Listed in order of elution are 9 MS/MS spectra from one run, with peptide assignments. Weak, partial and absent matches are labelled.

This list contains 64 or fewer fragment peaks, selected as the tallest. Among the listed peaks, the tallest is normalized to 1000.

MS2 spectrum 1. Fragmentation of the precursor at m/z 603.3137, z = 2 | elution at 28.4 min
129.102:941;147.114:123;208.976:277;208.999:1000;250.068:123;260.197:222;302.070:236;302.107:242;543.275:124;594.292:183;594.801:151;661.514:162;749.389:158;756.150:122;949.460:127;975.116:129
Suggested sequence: KQAEAM(ox)GVDIK (prob. 0.90)
Elemental formula: C50H88N14O18S
Bond coverage: 4 of 10
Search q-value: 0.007
Neutral mass: 1204.613 Da
Fragment matches:
129.102: y1-H2O
147.114: y1
260.197: y2
594.801: precursor-NH3^2
749.389: y7
949.460: y9

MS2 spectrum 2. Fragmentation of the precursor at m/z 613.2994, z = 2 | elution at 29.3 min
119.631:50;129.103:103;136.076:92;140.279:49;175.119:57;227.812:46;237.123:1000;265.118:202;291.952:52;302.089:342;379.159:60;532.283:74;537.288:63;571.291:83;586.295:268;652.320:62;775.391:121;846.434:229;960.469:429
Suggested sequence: no reliable match
Neutral mass: 1224.584 Da

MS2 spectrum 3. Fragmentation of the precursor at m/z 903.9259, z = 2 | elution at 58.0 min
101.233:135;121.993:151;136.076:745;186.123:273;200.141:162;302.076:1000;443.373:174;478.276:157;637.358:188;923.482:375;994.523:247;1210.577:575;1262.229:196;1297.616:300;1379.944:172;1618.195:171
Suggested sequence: TSYGTSSEASAQVDYIK (prob. 0.90)
Elemental formula: C77H119N19O31
Bond coverage: 5 of 16
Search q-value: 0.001
Neutral mass: 1805.837 Da
Fragment matches:
136.076: Imm-Y
637.358: y5
923.482: y8
994.523: y9
1210.577: y11
1297.616: y12

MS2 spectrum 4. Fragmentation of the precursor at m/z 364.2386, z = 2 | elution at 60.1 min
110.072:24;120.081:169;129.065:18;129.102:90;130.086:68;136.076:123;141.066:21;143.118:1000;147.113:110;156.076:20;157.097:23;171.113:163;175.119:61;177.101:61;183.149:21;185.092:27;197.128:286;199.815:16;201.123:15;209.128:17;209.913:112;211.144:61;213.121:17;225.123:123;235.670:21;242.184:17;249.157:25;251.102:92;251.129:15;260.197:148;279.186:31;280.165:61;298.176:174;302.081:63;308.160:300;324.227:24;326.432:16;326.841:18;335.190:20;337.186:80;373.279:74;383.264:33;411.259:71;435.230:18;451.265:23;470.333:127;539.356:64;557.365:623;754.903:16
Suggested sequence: GISPLLK (prob. 0.90)
Elemental formula: C34H62N8O9
Bond coverage: 5 of 6
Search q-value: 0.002
Neutral mass: 726.463 Da
Fragment matches:
129.102: y1-H2O
130.086: y1-NH3
143.118: a2
147.113: y1
157.097: SP-CO internal
171.113: b2
183.149: PL-CO internal
185.092: SP internal
201.123: IS internal
211.144: PL internal
235.670: y4^2
242.184: y2-H2O
260.197: y2
279.186: y5^2
280.165: ISP-H2O internal
298.176: ISP internal
324.227: PLL internal
337.186: b4-H2O
373.279: y3
411.259: ISPL internal
470.333: y4
539.356: y5-H2O
557.365: y5

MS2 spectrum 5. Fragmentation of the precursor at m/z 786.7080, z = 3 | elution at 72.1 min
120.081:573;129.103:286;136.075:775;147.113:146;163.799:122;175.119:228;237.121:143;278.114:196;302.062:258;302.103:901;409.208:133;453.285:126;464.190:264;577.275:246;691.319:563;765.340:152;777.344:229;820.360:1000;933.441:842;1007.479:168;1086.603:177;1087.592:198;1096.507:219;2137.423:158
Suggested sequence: YNKPQEISTNSYLENLC(cam)ER (prob. 0.90)
Elemental formula: C100H156N28O36S
Bond coverage: 8 of 18
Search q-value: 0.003
Neutral mass: 2357.102 Da
Fragment matches:
136.075: Imm-Y
175.119: y1
278.114: b2
464.190: y3
577.275: y4
691.319: y5
820.360: y6
933.441: y7
1096.507: y8

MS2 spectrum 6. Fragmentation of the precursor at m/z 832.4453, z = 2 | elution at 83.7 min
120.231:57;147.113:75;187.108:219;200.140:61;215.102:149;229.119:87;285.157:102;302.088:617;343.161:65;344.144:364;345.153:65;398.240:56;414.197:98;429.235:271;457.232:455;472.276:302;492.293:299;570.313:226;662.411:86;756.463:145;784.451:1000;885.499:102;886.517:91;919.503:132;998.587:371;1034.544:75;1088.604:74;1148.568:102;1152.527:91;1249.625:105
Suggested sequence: unknown
Neutral mass: 1662.876 Da
Some peaks fit a peptide that may have been co-isolated: DVAGATDNGAEAVGLFR, 2+, precursor 831.91. Ions: b2 215.102, b4 343.161, b5 414.197, y4 492.293, y9 919.503, y11 1148.568, y12 1249.625

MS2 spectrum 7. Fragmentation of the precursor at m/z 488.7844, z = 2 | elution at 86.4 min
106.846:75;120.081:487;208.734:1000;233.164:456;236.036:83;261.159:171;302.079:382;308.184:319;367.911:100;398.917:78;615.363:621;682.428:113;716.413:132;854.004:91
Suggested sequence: LFTPFVPR (prob. 0.65)
Neutral mass: 975.554 Da
Fragment matches:
120.081: Imm-F
233.164: a2
261.159: b2
308.184: y5^2
615.363: y5
716.413: y6

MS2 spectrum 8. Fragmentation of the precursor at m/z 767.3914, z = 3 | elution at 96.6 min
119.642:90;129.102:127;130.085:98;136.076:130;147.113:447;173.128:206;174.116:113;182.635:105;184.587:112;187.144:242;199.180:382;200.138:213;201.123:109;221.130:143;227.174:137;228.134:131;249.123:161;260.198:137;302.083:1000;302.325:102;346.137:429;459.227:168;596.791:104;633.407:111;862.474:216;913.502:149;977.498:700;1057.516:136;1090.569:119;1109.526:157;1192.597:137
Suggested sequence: no reliable match
Neutral mass: 2299.152 Da

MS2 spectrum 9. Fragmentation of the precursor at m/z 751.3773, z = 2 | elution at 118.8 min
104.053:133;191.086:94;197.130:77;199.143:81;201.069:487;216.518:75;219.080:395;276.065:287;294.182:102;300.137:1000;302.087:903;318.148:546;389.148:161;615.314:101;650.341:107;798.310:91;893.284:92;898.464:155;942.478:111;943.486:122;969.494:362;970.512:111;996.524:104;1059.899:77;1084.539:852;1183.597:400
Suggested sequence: not identified
Neutral mass: 1500.740 Da

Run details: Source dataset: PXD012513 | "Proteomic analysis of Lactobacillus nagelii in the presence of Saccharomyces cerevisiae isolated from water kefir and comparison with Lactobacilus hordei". Experimental condition: organism: Liquorilactobacillus hordei; strain: TMW 1.1822; material: whole culture cells; treatment: none (single culture); time: 10 hour; medium: water kefir medium. The proteins underwent trypsin digestion. Spectra from Q Exactive HF, fragmentation method HCD.